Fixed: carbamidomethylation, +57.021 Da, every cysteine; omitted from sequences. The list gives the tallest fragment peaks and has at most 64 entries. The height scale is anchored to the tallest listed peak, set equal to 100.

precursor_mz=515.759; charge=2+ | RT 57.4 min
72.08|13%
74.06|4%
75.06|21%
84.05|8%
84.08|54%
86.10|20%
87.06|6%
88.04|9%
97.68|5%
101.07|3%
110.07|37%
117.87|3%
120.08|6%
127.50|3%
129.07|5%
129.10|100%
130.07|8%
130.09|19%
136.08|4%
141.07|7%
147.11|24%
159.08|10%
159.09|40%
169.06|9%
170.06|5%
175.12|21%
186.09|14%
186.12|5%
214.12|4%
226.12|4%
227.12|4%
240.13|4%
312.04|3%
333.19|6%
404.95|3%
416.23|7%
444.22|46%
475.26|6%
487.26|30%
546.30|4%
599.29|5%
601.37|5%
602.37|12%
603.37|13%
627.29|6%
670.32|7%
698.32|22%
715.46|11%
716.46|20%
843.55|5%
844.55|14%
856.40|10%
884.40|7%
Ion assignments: 147.11: y1 +K; 333.19: y2 +W; 627.29: b5; 698.32: b6 +A; 884.40: b7 +W; 129.10: y1-H2O; 130.09: y1-NH3; 227.12: b2-NH3; 599.29: a5; 670.32: a6; 856.40: a7; 84.08: imm(K-NH3); 136.08: imm(Y); 159.09: imm(W)
Match: SRGYYAWK
Reliability: 85%
Runners-up: none close
Formula: C49H67N13O12 | Bonds covered: 3 of 7 | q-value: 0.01 | Measured neutral mass: 1029.503 Da

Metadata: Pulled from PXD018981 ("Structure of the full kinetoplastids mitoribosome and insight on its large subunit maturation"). Species listed for the study: Leishmania tarentolae and Trypanosoma cruzi cruzi. Protease for the digest: trypsin. Data acquired on Q Exactive.